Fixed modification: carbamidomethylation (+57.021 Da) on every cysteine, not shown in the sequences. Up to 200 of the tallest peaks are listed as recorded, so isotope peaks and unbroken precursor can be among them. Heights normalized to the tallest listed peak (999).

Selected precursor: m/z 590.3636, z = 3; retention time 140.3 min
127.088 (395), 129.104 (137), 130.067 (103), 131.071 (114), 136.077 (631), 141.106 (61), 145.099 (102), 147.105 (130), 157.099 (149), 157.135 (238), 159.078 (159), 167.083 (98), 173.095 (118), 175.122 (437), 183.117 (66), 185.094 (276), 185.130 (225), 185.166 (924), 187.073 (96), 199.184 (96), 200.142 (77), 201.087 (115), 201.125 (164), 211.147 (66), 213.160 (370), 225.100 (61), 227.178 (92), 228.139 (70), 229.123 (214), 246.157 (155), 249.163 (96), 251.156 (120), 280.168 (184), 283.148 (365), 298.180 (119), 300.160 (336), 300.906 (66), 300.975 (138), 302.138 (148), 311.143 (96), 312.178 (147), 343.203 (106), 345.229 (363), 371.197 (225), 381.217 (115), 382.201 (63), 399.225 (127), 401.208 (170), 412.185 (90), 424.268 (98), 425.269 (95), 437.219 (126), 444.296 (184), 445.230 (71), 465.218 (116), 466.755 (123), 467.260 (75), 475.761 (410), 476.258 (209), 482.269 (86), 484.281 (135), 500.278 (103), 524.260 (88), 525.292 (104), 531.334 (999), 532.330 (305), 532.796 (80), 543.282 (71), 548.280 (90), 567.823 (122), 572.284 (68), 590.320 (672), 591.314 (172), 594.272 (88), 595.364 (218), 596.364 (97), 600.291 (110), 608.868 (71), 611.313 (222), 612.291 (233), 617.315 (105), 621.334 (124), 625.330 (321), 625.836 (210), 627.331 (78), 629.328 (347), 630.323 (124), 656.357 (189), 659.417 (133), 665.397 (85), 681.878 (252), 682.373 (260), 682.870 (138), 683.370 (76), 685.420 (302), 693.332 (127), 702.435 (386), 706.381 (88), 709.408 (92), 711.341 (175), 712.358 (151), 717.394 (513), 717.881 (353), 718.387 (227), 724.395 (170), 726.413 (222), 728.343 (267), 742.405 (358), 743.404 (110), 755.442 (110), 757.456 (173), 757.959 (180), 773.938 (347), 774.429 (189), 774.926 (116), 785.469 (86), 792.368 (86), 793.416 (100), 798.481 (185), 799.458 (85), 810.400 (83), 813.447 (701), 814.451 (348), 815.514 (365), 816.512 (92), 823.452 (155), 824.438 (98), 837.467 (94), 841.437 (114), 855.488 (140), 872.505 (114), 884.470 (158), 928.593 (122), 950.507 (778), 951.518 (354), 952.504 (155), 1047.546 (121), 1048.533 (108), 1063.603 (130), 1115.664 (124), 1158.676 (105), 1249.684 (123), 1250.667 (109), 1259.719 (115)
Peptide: VLPSITTEILK(carb)SVVAR (prob. 90%)
Modified residues: carbamylation on K11; Calculated monoisotopic mass: 1768.0458 Da; Precursor mass error: +13.1 ppm; Matched intensity: 21%; Protein's organism: Homo sapiens; Observed mass: 1768.069 Da; Order taken from the database: V1-L2, P3-I5, T7-E8
Explained peaks:
175.122 y1
185.166 a2
213.160 b2
246.157 y2
280.168 internal LPS-18
298.180 internal LPS
343.203 y6-17^2
345.229 y3
399.225 internal PSIT
444.296 y4
445.230 internal ITTE
500.278 internal PSITT
531.334 y5
702.435 y6
798.481 y7-17
815.514 y7
816.512 y7+i
823.452 b8-18
928.593 y8
1158.676 y10
1259.719 y11

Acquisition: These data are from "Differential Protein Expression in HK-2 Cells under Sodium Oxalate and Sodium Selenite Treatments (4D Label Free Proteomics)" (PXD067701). Taxon: Homo sapiens. Conditions of this sample: strain: HK-2; material: cells. Enzyme used for proteolysis: trypsin. The instrument in this experiment was Q Exactive; ions were fragmented by HCD.